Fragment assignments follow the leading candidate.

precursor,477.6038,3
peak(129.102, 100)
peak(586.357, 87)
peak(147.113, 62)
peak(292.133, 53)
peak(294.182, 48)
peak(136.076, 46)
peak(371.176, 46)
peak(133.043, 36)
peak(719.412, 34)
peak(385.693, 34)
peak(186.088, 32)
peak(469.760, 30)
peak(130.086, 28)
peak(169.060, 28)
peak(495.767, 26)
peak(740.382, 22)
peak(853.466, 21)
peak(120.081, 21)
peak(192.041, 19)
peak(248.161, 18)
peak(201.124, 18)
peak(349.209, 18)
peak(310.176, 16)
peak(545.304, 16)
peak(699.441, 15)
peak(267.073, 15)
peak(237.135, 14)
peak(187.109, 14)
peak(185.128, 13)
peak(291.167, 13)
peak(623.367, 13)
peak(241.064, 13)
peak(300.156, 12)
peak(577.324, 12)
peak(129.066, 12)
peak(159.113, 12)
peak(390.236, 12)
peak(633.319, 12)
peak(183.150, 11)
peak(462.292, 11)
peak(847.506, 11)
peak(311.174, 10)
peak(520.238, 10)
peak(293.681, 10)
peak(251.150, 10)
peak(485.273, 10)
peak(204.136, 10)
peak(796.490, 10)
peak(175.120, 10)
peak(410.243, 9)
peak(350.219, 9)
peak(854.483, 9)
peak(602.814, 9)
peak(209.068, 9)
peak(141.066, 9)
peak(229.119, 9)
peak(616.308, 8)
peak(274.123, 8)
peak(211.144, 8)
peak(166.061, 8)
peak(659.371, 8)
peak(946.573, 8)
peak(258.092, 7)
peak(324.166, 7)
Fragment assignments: 147.113 = y_1 +K | 310.176 = y_2 +Y | 719.412 = y_6 | 847.506 = y_7 +K | 946.573 = y_8 +V | 623.367 = y_11++ +ADI | 186.088 = b_2 +GQ | 129.102 = y_1-H2O | 130.086 = y_1-NH3 | 169.060 = b_2-NH3 | 300.156 = int(ADI) | 311.174 = int(PNV) | 410.243 = int(PNVV) | 136.076 = imm(Y)
Putative peptide: GQADIVKPNVVYK (near certain)
Modified residues: none
Formula: C65H107N17O19
Monoisotopic mass: 1429.7929 Da
Share of listed intensity explained: 32%
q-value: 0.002
From protein: Ig-like domain-containing protein (A0A8C4IS96)
Residues: 221-233
Species: Dicentrarchus labrax
Termini: one end was not made by the enzyme
Residues the ladder does not order: G1-Q2, A3-I5, P8-V11

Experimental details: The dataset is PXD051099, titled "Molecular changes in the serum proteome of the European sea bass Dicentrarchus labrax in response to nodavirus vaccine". Material from Dicentrarchus labrax was analysed. Protein digestion was performed with trypsin. MS/MS acquired on Orbitrap Exploris 480.